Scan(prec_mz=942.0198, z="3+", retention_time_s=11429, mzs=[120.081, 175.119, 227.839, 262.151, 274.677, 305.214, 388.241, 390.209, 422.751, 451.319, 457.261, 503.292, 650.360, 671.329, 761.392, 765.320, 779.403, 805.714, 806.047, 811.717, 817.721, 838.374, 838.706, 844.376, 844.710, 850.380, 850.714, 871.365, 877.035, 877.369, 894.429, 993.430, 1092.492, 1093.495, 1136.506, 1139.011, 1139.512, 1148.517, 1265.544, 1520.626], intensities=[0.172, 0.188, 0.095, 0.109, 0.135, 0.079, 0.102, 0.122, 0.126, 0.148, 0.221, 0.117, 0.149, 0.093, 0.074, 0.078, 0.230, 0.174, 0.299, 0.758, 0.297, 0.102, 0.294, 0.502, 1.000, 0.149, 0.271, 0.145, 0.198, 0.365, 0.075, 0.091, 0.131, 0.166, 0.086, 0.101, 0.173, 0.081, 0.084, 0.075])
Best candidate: [TMTpro]-SRINS[Phospho]S[Phospho]GES[Phospho]GDES[Phospho]DEFLQSR
Chance of being right: 98%
Modifications: a TMTpro tag on the N-terminus, phosphorylation on S5, phosphorylation on S6, phosphorylation on S9 and phosphorylation on S13
Calculated mass: 2823.0401 Da
Share of listed intensity explained: 25%
Bonds covered: 9 of 19
Protein: Eukaryotic translation initiation factor 5B (EIF5B, O60841)
Species: Homo sapiens
Order taken from the database: S1-R2, I3-N4, S5-S13
Peaks accounted for:
- imm F, 120.081
- y1, 175.119
- y2, 262.151
- b2^2, 274.677
- tag ion, 305.214
- b4^2, 388.241
- y3, 390.209
- b5-98^2, 422.751
- y4, 503.292
- y5, 650.360
- y6-18, 761.392
- y6, 779.403
- y7, 894.429
- y9-98, 1092.492
- y9-98 M+1, 1093.495

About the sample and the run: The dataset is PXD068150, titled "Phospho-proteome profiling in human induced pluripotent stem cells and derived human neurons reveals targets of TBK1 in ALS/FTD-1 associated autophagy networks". The sample derives from Homo sapiens. Conditions of this sample: method: TMTpro 18-plex, Orbitrap HCD MS2. The protease here was trypsin. The fragmentation method was HCD.